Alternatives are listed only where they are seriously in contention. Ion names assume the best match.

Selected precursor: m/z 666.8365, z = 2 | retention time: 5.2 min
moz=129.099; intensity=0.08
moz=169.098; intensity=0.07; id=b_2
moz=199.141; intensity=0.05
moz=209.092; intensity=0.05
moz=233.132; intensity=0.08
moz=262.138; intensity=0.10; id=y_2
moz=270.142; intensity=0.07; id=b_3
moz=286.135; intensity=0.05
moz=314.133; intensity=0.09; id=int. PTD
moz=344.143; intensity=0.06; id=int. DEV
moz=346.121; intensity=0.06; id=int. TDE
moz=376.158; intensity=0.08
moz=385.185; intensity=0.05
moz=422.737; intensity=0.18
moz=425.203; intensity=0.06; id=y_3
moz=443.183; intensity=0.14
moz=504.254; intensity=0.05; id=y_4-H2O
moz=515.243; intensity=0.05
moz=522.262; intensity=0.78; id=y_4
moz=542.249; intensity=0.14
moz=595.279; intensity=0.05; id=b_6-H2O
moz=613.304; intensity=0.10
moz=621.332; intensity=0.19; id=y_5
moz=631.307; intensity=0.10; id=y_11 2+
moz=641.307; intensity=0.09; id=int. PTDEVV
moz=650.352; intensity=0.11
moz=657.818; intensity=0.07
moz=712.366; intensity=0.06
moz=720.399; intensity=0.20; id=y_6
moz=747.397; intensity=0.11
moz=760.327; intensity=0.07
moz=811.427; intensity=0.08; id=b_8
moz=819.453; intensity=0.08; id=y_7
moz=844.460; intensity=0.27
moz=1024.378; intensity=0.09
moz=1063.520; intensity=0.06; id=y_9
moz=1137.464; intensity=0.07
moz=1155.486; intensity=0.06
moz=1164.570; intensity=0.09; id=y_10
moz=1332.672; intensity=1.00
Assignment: APTDEVVVPYDK
Chance of being right: 99%
Chemical formula: C60H93N13O21 | Explained intensity: 43% | Bond coverage: 9 of 11 | Precursor neutral mass: 1331.658 Da

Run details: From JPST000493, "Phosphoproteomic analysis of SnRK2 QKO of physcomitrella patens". Proteolysis: trypsin. Mass spectrometer used: TripleTOF 5600.